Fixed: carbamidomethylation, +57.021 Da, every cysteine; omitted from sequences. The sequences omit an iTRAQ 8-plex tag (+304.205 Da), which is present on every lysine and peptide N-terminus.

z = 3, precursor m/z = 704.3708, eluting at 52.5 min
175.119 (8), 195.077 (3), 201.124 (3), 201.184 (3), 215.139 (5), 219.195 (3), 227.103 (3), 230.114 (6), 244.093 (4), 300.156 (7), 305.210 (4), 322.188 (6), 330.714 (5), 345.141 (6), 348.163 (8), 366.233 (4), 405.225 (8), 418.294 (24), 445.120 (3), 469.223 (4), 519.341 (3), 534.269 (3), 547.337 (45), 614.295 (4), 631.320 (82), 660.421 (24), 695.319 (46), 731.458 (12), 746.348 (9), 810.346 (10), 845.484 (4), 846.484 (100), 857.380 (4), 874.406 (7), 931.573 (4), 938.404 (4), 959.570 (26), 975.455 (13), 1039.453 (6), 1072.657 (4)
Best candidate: LELADLLTQDPEM[Oxidation]FR - 0.99
PTMs: oxidation on M13
Chemical formula: C86[13C]7H151N22[15N]O30S
Calculated monoisotopic mass: 2110.0923 Da
Share of listed intensity explained: 93%
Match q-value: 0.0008
Protein match: Ubiquitin/ISG15-conjugating enzyme E2 L6 (Ube2l6, Q4V8J2)
Observed mass: 2110.091 Da
Annotation:
* 846.484 = b5
* 631.320 = y5-CH4SO
* 695.319 = y5
* 547.337 = b2
* 959.570 = b6
* 660.421 = b3
* 418.294 = b1
* 975.455 = y8-CH4SO
* 731.458 = b4
* 810.346 = y6
* 746.348 = y6-CH4SO
* 175.119 = y1
* 348.163 = y5++
* 405.225 = y3-CH4SO
* 874.406 = y7-CH4SO
* 300.156 = int(LAD)
* 230.114 = int(TQ)
* 1039.453 = y8
* 322.188 = y2
* 345.141 = int(TQD)
* 215.139 = int(LT)
* 938.404 = y7
* 244.093 = int(QD)
* 469.223 = y3
* 1072.657 = b7
* 931.573 = a6
* 305.210 = cleaved tag
* 227.103 = int(PE)
* 519.341 = a2
* 534.269 = y4-CH4SO

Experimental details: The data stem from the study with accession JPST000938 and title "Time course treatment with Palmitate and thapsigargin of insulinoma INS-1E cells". Sample: Rattus rattus. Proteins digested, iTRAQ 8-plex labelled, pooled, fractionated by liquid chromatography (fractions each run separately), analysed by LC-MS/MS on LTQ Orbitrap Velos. The sample: material: INS-1E insulinoma cells; strain: INS-1E. Protein cleavage by trypsin. How were the spectra acquired? On LTQ Orbitrap Velos, using HCD.